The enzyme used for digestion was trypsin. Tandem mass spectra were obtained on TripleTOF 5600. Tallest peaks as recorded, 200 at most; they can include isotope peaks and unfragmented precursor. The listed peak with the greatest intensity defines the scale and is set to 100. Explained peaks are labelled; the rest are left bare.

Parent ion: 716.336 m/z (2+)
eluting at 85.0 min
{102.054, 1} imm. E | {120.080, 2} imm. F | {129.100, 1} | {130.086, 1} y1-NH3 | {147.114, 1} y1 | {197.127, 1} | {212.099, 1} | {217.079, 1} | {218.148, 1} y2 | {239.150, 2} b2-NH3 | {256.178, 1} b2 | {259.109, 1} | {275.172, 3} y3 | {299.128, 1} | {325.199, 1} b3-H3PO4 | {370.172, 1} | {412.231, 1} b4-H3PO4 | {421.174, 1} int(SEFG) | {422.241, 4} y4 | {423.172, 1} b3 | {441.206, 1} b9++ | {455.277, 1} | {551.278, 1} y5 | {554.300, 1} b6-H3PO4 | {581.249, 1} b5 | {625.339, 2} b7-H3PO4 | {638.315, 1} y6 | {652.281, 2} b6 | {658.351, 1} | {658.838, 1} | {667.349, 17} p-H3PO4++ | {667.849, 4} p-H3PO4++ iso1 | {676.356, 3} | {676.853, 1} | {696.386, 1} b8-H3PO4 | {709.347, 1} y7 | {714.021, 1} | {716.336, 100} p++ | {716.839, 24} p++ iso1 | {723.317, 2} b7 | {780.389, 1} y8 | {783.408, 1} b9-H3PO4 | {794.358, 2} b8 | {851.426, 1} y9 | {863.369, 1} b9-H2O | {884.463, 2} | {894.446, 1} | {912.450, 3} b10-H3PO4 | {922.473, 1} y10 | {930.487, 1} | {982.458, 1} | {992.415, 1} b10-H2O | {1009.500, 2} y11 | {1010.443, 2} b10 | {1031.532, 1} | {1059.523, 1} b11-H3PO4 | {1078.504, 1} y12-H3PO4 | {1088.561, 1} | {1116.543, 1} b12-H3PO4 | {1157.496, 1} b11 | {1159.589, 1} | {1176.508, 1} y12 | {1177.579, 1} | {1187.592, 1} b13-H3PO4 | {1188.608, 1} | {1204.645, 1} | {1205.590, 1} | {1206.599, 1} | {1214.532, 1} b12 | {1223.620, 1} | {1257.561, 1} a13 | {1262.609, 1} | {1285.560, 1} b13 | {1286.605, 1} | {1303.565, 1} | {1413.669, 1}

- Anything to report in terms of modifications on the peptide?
  Yes, this peptide has phosphorylation on S3.

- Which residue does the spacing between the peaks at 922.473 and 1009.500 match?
  gap=87.027; residue=serine (S); residue mass=87.032

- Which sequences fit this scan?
  VRS[+79.9663]SAAAASEFGAK [0.95]

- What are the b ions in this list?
  b2, b3, b5, b6, b7, b8, b9, b10, b11, b12 and b13.

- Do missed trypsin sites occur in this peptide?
  The peptide has 1, after R2.